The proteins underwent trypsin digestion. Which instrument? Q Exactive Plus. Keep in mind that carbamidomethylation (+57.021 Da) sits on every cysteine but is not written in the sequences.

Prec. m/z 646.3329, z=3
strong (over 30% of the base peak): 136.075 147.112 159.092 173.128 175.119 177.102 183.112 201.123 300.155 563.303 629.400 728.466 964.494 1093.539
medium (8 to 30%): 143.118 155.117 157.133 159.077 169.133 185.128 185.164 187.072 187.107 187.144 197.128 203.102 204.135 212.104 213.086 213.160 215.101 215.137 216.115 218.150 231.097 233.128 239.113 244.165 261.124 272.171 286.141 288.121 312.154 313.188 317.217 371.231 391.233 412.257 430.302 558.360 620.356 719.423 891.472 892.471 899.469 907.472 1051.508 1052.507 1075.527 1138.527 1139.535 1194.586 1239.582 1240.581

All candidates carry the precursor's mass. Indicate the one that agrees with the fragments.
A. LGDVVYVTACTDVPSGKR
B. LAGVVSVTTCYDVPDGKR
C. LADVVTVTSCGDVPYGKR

Result: C, LADVVTVTSCGDVPYGKR. Count of matched b and y ions: 2 for A, 2 for B and 9 for C.

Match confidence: 99%
Ion assignments: 136.075 -> immonium Y, 157.133 -> a2, 175.119 -> y1, 185.128 -> b2, 300.155 -> b3, 620.356 -> y5, 719.423 -> y6, 891.472 -> y8, 892.471 -> y8 isotope, 1051.508 -> y9, 1052.507 -> y9 isotope, 1138.527 -> y10, 1239.582 -> y11